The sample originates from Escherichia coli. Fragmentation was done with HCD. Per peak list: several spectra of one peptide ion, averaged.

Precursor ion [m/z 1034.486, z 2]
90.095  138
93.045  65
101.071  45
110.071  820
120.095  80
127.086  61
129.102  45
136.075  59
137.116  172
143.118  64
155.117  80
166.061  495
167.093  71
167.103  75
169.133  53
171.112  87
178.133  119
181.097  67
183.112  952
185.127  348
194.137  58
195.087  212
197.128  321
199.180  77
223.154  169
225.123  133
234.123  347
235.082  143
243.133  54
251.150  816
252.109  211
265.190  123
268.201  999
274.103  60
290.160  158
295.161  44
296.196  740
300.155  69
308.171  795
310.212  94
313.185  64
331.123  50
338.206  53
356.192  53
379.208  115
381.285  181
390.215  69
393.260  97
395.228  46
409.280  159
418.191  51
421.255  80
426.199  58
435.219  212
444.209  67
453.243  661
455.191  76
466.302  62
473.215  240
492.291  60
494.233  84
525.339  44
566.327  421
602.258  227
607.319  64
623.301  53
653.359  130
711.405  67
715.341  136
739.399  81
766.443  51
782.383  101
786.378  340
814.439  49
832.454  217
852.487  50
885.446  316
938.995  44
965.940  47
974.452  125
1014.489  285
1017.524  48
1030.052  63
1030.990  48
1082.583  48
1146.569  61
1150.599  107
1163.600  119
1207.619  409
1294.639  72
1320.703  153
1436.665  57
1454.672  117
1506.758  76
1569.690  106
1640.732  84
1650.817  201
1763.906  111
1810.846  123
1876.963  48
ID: IHGLADCM[Oxidation]QGEMISLPGNR[Label:13C(6)15N(4)], probability 0.80 or IHGLADCMQGEM[Oxidation]ISLPGNR[Label:13C(6)15N(4)], probability 0.20
Protein: ATP synthase subunit alpha (atpA, P0ABB0)
Fragment matches (best match): 101.071 Q immonium, 110.071 H immonium, 185.127 y1, 223.154 a2, 251.150 b2, 290.160 b3-H2O, 300.155 internal-LAD, 308.171 b3, 356.192 y3, 379.208 internal-HGLA, 393.260 a4, 421.255 b4, 453.243 y4, 492.291 b5, 566.327 y5, 607.319 b6, 653.359 y6, 766.443 y7, 1294.639 y12-CH4SO